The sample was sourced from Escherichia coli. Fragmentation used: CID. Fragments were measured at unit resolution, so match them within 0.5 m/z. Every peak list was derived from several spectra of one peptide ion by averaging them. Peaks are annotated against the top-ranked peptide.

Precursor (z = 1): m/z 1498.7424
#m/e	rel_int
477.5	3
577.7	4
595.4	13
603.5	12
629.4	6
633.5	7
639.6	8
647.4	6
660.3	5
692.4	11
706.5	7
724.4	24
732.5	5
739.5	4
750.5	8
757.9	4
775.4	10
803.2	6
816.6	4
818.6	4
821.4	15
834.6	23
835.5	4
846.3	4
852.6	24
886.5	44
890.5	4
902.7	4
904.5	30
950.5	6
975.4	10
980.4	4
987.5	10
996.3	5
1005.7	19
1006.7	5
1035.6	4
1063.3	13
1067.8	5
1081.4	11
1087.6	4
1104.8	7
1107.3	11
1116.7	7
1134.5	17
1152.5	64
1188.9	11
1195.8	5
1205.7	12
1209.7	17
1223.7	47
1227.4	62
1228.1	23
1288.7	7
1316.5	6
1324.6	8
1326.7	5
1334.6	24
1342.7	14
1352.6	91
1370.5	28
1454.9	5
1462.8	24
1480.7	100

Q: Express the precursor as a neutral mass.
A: It comes to 1497.735 Da, via (m/z − 1.00728) × 1.

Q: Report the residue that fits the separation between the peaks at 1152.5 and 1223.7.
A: The interval measures 71.2 and matches alanine (A), residue mass 71.0.

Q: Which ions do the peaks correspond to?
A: 595.4 -> y5, 724.4 -> y6 +E, 852.6 -> y7 +K, 1227.4 -> y10 +LFD, 1342.7 -> y11 +D, 775.4 -> b7, 904.5 -> b8 +E, 1005.7 -> b9 +T, 1152.5 -> b10 +F, 1223.7 -> b11 +A, 1352.6 -> b12 +E, 834.6 -> y7-18, 1209.7 -> y10-18, 629.4 -> b6-18, 886.5 -> b8-18, 987.5 -> b9-18, 1134.5 -> b10-18, 1205.7 -> b11-18, 1334.6 -> b12-18, 1324.6 -> a12 or y11-18, 1480.7 -> precursor-18, 835.5 -> y7-18 M+1, 1006.7 -> b9 M+1

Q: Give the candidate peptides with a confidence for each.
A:
1) VGDLFDKETFAEK (prob. 99%)

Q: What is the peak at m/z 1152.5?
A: m/z 1152.5, ion b10, the first 10 residues (VGDLFDKETF), charge 1+.

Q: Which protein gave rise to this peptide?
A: Adenylosuccinate synthetase (purA, P0A7D4), residues 149 to 161.